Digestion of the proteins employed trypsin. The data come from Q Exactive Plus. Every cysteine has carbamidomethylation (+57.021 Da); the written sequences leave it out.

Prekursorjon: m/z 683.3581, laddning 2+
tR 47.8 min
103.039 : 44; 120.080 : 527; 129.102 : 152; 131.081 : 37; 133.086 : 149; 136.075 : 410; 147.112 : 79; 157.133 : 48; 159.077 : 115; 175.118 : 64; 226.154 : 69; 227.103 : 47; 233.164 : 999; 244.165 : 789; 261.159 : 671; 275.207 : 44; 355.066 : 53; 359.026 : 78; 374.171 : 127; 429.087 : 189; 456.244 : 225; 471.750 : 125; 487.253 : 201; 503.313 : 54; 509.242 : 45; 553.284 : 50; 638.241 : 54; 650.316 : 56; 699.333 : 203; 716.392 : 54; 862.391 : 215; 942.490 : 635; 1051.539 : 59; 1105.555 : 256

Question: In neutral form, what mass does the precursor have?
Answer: Taking the proton mass 1.00728 off the m/z and then multiplying by 2 gives 1364.702 Da.

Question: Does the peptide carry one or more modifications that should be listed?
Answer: Nope.

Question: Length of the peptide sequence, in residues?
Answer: Its length is 11 residues.

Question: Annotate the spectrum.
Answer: 147.112 [y1 +K], 244.165 [y2 +P], 456.244 [y4 +PD], 716.392 [y6 +FL], 942.490 [y8 +PE], 471.750 [y8^2], 1105.555 [y9 +Y], 553.284 [y9^2], 261.159 [b2 +FI], 650.316 [b5 +YPE], 129.102 [y1-H2O], 226.154 [y2-H2O], 233.164 [a2], 227.103 [PE internal], 374.171 [PEF internal], 487.253 [PEFL internal], 699.333 [PEFLPD internal], 120.080 [F immonium], 136.075 [Y immonium]

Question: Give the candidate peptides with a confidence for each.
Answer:
1) FIYPEFLPDPK (prob. 0.99)

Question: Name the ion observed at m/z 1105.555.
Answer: That's y9 at m/z 1105.555, in other words the last 9 residues (YPEFLPDPK), charge 1+.

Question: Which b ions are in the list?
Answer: b2 and b5.

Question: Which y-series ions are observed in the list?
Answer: y1, y2, y4, y6, y8 and y9.